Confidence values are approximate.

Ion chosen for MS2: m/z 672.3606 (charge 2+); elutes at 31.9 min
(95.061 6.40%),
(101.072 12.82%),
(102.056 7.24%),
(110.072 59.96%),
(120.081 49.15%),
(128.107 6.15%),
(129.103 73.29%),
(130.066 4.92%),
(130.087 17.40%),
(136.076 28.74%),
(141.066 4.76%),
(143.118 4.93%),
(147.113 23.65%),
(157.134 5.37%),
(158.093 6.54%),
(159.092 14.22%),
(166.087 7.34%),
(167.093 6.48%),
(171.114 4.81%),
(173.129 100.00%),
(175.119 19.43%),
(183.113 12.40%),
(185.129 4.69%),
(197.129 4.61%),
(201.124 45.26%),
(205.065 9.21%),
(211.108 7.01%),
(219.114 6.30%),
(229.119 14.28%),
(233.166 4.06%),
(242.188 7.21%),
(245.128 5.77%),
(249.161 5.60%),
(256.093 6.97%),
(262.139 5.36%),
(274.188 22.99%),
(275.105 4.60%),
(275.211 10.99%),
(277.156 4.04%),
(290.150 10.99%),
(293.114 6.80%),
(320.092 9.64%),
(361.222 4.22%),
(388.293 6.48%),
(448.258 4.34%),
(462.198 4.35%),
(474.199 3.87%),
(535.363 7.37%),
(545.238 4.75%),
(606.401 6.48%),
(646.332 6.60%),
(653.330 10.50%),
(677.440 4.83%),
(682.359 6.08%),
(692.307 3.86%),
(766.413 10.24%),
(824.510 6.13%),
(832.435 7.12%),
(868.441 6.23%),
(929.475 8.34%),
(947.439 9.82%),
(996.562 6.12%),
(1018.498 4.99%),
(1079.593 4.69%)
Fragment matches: imm(F) (120.081), y1-18 (129.103), y1-17 (130.087), y1 (147.113), a2 (173.129), b2-18 (183.113), b2 (201.124), y2 (275.211), internal FAA (290.150), internal M(ox)GD (320.092), y3 (388.293), y4 (535.363), y5 (606.401), y6 (677.440), y7 (824.510), y9 (996.562), y10-64 (1079.593)
Ranking: {"TVM(ox)GDFAAFLKK": 0.99}
Modified residues: oxidation on M3
Calculated mass: 1342.6955 Da
Backbone bonds with an ion: 9 of 11
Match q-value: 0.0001
Protein match: Albumin (ALB, Q6WDN9)
Residues: 570-581
Organism: Cavia porcellus
Neutral mass: 1342.707 Da
Residues the ladder does not order: T1-V2, G4-D5
Probable second peptide in the scan: ENNDRFIGHYLYEVSR (3+), giving y1 (175.119), y3 (361.222), y5 (653.330), y6 (766.413), y7 (929.475)

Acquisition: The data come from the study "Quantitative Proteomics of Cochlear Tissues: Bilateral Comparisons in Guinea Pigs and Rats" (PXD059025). Species in the dataset: Rattus norvegicus and Cavia porcellus. Sample details: run type: fraction series; material: cochlea (whole tissue); health: healthy; extract: SDS-PAGE in-gel trypsin digest; fraction: gel slice 4. Digest: trypsin. Fragmentation by HCD; spectra measured on Q Exactive.